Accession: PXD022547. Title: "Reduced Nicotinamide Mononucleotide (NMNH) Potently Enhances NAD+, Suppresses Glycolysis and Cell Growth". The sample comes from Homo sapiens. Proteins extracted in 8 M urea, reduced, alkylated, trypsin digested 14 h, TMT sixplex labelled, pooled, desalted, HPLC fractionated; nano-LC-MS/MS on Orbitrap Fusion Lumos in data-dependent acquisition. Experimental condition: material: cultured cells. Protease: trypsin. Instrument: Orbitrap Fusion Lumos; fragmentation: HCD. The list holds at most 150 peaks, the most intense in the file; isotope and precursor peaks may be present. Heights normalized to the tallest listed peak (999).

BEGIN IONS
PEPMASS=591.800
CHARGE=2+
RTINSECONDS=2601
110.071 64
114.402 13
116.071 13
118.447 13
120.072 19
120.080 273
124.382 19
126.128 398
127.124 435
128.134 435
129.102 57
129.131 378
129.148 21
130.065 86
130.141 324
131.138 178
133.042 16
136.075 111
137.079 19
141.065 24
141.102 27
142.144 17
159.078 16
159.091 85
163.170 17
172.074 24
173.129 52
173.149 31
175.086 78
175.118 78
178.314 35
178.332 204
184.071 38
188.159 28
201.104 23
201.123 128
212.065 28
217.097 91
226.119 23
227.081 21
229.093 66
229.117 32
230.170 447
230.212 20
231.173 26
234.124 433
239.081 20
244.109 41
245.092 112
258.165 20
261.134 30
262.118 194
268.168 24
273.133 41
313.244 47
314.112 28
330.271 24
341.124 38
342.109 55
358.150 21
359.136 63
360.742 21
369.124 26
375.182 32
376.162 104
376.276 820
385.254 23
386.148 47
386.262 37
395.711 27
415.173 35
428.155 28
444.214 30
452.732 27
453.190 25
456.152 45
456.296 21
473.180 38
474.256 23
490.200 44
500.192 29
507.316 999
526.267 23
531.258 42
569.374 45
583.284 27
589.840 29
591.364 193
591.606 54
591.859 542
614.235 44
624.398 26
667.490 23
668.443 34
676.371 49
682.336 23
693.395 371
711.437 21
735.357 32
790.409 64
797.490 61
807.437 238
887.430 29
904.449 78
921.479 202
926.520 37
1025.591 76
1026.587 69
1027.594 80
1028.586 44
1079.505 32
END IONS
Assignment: NFNNWMK[+229.1629] (confidence 98%)
PTMs: a TMT 6/10/11-plex tag on K7; Share of listed intensity explained: 65%; Cleavages seen: 5 of 6; Source protein: mRNA cap guanine-N(7) methyltransferase (RNMT, O43148); Protein positions: 174-180
Fragment ions:
* 376.276 = y1
* 507.316 = y2
* 693.395 = y3
* 807.437 = y4
* 921.479 = y5
* 262.118 = b2
* 376.162 = b3
* 490.200 = b4
* 676.371 = y3-17
* 790.409 = y4-17
* 395.711 = y4-17^2
* 904.449 = y5-17
* 452.732 = y5-17^2
* 526.267 = y6-17^2
* 244.109 = b2-18
* 245.092 = b2-17
* 358.150 = b3-18
* 359.136 = b3-17
* 473.180 = b4-17
* 234.124 = a2
* 583.284 = precursor-17^2
* 229.093 = int NN
* 415.173 = int NNW
* 120.080 = immonium F
* 159.091 = immonium W
* 230.170 = cleaved tag
* 126.128 = reporter
* 127.124 = reporter
* 128.134 = reporter
* 129.131 = reporter
* 130.141 = reporter
* 131.138 = reporter
* 231.173 = cleaved tag iso1